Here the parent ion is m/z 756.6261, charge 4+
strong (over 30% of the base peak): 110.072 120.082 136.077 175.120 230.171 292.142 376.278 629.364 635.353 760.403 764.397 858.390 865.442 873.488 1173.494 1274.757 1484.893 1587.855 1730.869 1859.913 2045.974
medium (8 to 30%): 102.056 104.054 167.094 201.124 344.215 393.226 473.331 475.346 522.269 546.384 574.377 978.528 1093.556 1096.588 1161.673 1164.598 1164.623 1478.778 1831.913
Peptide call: (tmt)-NWVMIPH(cam)VTNHDEADITELEAFR - 70%
Neutral mass: 3022.475 Da
Interpreted peaks: y1 (175.120) | y3 (393.226) | y4 (522.269) | y5 (635.353) | y6 (764.397) | y7 (865.442) | y8 (978.528) | y9 (1093.556) | y10 (1164.598) | b1 (344.215) | b3 (629.364) | b4 (760.403) | b5 (873.488) | b7 (1164.623) | b10 (1478.778) | b12 (1730.869) | b13 (1859.913) | b15 (2045.974) | a13 (1831.913) | int VT (201.124) | int PH(cam) (292.142) | imm(E) (102.056) | imm(M) (104.054) | imm(H) (110.072) | imm(F) (120.082) | whole tag (230.171)

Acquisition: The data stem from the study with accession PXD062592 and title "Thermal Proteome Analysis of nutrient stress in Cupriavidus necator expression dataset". organism=Cupriavidus necator H16. Enzymatic digestion was performed using trypsin. Recorded on Q Exactive. These are deconvoluted peaks, so an ion of higher charge, the precursor included, can appear at its 1+ m/z.